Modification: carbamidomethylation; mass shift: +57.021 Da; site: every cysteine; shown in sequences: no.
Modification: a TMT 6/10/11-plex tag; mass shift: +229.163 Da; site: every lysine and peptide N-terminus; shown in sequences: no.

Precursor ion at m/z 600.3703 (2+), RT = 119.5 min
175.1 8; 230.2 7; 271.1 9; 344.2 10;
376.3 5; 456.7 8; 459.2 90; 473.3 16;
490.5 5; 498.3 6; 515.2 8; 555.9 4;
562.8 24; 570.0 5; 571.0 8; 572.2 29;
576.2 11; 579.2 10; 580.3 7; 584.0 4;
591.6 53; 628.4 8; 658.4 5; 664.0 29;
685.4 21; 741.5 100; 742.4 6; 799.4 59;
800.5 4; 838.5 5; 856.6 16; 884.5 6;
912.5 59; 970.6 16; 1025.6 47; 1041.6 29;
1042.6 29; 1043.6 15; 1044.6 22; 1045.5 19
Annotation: y1 at 175.1, y4 at 515.2, y5 at 628.4, y6 at 741.5, y7 at 856.6, b1 at 344.2, b2 at 459.2, b3 at 572.2, b4 at 685.4, b5 at 799.4, b6 at 912.5, b7 at 1025.6, y2-NH3 at 271.1, y4-NH3 at 498.3, y7-H2O at 838.5, a6 at 884.5, precursor-H2O(2+) at 591.6, y6 isotope at 742.4, b5 isotope at 800.5
Hits:
  NDLLNIIR (prob. 99%)
Chemical formula: C50[13C]4H95N14[15N]O15 | Monoisotopic mass: 1198.7237 Da | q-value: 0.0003 | Protein match: Telomeric repeat-binding factor 2 (TERF2, Q15554) | Position in protein: 235-242 | Order not fixed by the main ion series: none

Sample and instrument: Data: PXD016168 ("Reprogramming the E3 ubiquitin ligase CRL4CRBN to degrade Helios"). Biological source: Homo sapiens. Digestion of the proteins employed trypsin. Acquisition: CID on Orbitrap Fusion Lumos. The fragment scans are low resolution (about ±0.5 m/z).